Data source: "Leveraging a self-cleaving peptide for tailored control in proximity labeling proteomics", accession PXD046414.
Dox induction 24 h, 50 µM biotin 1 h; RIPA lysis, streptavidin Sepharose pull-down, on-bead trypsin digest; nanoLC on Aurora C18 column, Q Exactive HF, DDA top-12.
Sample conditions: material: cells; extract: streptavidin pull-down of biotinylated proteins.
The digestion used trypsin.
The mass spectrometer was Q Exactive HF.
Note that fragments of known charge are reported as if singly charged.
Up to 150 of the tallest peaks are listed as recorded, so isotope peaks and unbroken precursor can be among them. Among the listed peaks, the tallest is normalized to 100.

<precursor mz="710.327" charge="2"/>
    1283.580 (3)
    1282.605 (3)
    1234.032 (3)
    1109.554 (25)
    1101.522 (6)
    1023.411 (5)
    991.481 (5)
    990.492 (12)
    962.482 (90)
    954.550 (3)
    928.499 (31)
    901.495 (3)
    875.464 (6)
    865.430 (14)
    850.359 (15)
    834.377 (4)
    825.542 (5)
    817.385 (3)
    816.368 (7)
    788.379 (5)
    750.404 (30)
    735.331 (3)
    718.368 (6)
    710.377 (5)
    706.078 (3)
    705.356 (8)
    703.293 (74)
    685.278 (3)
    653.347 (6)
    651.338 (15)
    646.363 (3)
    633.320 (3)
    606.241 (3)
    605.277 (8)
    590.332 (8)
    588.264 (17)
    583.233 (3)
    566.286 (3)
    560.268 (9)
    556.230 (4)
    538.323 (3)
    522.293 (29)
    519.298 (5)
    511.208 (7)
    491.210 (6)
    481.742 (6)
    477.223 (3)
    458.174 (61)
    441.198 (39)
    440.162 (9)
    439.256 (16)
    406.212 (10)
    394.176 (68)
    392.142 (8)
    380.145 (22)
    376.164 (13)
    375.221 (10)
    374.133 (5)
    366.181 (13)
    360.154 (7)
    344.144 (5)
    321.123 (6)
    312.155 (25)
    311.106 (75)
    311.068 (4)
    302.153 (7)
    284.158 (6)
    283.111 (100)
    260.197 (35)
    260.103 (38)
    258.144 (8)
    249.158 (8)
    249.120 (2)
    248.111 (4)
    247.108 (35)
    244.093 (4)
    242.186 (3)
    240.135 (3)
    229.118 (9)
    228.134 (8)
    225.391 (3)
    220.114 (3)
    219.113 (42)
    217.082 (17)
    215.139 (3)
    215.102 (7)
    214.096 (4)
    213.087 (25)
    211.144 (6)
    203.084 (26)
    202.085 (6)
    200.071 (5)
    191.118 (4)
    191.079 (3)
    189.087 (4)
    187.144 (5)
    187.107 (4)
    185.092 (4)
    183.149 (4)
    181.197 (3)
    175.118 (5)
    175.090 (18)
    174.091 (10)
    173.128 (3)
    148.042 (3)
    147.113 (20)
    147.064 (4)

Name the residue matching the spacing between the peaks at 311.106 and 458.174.
The separation is 147.068, consistent with phenylalanine (F) at residue mass 147.068.

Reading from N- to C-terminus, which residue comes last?
K (lysine).

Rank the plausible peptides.
M[Oxidation]YFPDVEFDIK
P(correct): 0.99

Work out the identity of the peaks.
147.113: y1
242.186: y2-H2O
247.108: b2-CH4SO
248.111: b2-CH4SO iso1
260.197: y2
283.111: a2
311.106: b2
312.155: internal PDV
344.144: internal DVE
360.154: internal FPD
374.133: internal EFD-H2O
375.221: y3
392.142: internal EFD
394.176: b3-CH4SO
440.162: b3-H2O
441.198: internal PDVE
458.174: b3
481.742: y8++
491.210: internal DVEF
522.293: y4
588.264: internal PDVEF
633.320: y5-H2O
651.338: y5
703.293: internal PDVEFD
750.404: y6
865.430: y7
962.482: y8
1109.554: y9